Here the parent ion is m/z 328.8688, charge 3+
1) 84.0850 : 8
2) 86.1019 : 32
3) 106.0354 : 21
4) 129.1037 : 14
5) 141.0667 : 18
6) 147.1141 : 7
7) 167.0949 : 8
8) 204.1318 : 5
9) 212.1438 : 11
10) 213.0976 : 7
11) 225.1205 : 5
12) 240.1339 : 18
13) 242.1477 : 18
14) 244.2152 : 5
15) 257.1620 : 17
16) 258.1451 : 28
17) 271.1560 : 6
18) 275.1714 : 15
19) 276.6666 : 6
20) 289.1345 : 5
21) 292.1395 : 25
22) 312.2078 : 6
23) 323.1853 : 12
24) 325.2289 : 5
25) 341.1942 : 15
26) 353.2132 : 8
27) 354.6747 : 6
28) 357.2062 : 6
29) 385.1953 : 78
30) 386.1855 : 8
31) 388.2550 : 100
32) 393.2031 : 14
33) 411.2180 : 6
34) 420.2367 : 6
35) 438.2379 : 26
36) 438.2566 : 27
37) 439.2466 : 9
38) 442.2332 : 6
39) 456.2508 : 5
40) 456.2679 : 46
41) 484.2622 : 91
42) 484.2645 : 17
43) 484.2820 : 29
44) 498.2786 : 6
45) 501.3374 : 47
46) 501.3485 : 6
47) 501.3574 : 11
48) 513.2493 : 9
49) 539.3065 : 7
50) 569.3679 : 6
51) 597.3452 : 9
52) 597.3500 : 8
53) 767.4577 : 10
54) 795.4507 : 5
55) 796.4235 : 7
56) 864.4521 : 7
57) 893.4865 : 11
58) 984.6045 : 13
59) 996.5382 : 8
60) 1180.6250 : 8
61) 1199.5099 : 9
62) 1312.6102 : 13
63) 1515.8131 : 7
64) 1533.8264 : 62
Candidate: (+57.02)-GRNVLIQK
Certainty: 0.70
Alternatives: none
Neutral mass: 983.585 Da
Explained peaks: {"147.11": "y1 +K", "275.17": "y2 +Q", "388.26": "y3 +I", "501.34": "y4 +L", "271.16": "b2 +(+57.02)-GR", "385.20": "b3 +N", "484.26": "b4 +V", "597.35": "b5 +L", "129.10": "y1-H2O", "257.16": "y2-H2O", "258.15": "y2-NH3", "357.21": "a3", "456.27": "a4"}

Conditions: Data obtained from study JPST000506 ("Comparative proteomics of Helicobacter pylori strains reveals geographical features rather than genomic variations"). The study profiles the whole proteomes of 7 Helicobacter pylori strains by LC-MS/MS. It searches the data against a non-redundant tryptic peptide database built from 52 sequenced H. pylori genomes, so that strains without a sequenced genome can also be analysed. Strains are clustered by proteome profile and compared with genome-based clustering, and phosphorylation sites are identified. Sample details: organism: Helicobacter pylori. Digestion of the proteins employed trypsin.